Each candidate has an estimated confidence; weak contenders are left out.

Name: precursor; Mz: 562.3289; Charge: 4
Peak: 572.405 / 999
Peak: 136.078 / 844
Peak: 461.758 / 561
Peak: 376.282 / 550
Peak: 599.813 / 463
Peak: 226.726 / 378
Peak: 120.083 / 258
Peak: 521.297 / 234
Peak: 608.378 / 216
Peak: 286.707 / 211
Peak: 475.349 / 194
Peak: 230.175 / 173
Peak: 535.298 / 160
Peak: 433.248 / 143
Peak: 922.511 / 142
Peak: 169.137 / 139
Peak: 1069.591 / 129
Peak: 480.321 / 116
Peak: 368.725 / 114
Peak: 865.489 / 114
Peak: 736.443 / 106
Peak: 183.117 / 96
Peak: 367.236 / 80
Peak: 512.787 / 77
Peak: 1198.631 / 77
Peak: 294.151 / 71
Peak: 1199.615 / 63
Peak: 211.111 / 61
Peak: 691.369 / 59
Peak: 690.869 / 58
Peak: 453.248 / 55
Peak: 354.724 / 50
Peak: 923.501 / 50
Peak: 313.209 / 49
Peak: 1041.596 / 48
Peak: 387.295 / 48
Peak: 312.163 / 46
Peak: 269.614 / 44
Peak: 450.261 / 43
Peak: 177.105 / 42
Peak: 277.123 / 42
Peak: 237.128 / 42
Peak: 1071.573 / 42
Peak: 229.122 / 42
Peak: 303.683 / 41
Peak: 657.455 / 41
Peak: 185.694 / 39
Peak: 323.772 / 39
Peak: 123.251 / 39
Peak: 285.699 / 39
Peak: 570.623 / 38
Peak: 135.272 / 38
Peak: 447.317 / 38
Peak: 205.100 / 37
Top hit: (+229.16)-HLQQEGFEVTYLPVK(+229.16)
Assignment confidence: confident, 99%
Also possible: nothing close
Mods: a TMT 6/10/11-plex tag on the N-terminus and a TMT 6/10/11-plex tag on K15
Elemental formula: C99[13C]8H166N22[15N]2O28
Theoretical neutral mass: 2245.2512 Da
Precursor mass error: +15.7 ppm
Cleavages seen: 11 of 14
Measured neutral mass: 2245.286 Da
Residues the ladder does not order: V9-L12
Peak labels: 572.405 is y3 | 136.078 is Y immonium | 461.758 is b6++ | 376.282 is y1 | 599.813 is b8++ | 120.083 is F immonium | 608.378 is b3 | 286.707 is y3++ | 475.349 is y2 | 230.175 is intact tag | 535.298 is b7++ | 433.248 is b5++ | 922.511 is b6 | 1069.591 is b7 | 480.321 is b2 | 368.725 is b4++ | 865.489 is b5 | 736.443 is b4 | 367.236 is b1 | 1198.631 is b8 | 1199.615 is b8 iso1 | 211.111 is internal-EV-H2O | 691.369 is b10-NH3++ | 690.869 is b10-H2O++ | 453.248 is b6-NH3++ | 923.501 is b6 iso1 | 1041.596 is a7 | 177.105 is internal-GF-CO | 277.123 is internal-FE | 229.122 is internal-EV | 205.100 is internal-GF

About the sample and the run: The sample material stems from Arabidopsis thaliana. Recorded for this sample: material: whole seedlings. Proteolysis was carried out with trypsin. Precursors were fragmented using HCD; instrument: Q Exactive.